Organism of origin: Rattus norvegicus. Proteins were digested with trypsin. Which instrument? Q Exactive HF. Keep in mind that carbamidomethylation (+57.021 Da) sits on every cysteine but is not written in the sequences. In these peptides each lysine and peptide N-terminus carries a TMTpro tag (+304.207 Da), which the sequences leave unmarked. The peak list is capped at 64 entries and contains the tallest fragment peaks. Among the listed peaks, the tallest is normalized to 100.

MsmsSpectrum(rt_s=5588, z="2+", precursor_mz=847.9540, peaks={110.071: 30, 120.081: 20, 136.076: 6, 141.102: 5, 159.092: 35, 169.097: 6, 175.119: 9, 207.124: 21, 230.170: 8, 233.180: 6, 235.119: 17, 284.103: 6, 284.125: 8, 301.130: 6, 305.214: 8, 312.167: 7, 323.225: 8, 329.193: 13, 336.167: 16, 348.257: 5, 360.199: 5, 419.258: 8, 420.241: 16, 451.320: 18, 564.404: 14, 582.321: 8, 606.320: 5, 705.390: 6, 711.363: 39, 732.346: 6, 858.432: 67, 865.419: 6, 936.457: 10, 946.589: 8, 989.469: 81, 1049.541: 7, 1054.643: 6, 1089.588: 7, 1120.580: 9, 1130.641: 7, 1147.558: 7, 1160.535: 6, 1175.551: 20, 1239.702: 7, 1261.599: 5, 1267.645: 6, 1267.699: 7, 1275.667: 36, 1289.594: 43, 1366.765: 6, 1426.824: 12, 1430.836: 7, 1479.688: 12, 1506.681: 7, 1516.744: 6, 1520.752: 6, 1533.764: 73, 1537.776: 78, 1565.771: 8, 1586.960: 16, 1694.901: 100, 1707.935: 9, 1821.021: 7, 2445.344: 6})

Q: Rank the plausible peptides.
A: DWVCALAFVPGR (near certain, 99%)

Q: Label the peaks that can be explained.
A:
y1 175.12
y3 329.19
y10 1089.59
y11 1275.67
b1 420.24
b2 606.32
b3 705.39
b4 865.42
b5 936.46
b6 1049.54
b7 1120.58
b8 1267.65
y3-NH3 312.17
prec 1694.90
Imm-F 120.08
Imm-W 159.09
cleaved tag 305.21

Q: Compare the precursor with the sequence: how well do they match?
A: Compared with the calculated m/z (847.9540), the error amounts to 0.0 ppm.